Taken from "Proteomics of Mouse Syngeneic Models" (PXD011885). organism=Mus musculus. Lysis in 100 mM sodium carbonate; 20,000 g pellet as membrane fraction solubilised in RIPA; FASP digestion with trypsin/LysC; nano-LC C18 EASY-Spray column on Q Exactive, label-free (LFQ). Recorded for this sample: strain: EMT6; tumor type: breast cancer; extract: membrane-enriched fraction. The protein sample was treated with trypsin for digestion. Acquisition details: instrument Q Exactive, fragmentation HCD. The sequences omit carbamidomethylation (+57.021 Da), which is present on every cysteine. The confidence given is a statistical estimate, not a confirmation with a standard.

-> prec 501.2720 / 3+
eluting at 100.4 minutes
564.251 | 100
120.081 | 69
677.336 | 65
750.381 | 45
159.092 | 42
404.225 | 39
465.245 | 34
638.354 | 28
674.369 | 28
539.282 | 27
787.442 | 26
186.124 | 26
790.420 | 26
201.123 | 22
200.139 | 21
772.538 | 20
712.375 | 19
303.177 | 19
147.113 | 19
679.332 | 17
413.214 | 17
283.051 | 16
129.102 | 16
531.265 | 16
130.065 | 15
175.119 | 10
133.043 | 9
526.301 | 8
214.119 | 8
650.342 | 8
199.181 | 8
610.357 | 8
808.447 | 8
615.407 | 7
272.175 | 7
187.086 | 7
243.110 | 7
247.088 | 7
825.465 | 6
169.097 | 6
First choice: VNQAIWLLCTGAR (0.99)
Intensity explained: 46%
Peak identities: 564.25: y_5; 677.34: y_6; 159.09: W immonium; 404.23: y_4; 186.12: a_2; 790.42: y_7; 712.38: b_6; 303.18: y_3; 413.21: b_4; 175.12: y_1; 133.04: C(cam) immonium; 526.30: b_5; 214.12: b_2; 808.45: b_7-17; 243.11: int(NQ); 825.47: b_7